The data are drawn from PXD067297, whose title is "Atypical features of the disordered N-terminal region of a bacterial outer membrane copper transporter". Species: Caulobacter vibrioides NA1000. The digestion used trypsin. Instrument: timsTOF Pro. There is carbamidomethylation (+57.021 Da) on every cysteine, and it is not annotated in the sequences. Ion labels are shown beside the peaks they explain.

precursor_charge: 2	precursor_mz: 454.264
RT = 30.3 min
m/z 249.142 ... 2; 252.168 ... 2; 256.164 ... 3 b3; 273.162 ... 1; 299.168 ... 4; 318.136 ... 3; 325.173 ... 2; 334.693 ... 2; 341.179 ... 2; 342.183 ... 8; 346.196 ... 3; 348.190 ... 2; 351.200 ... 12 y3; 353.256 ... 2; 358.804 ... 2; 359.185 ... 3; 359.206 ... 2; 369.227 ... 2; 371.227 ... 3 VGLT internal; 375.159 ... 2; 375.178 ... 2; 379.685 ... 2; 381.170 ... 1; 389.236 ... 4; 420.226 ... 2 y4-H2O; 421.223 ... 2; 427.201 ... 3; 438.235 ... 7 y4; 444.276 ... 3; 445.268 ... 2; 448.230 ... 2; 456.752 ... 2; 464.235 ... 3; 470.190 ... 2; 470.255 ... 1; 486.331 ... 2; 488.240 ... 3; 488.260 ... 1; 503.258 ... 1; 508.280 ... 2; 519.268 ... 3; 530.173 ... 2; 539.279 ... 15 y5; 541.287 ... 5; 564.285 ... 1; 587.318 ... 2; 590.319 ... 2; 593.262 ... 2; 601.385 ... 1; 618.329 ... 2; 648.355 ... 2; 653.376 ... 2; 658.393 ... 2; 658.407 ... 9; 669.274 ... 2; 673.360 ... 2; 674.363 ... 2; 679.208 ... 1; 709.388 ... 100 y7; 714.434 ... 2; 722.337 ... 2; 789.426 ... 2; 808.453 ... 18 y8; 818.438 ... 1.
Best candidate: VVGLTSFGK
ID confidence: 0.99
Competing matches: none in contention
Mods: none
Elemental formula: C42H70N10O12
Share of listed intensity explained: 54%
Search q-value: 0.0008
From protein: Carboxy-terminal processing protease (CCNA_03548, A0A0H3CF90)
Measured neutral mass: 906.513 Da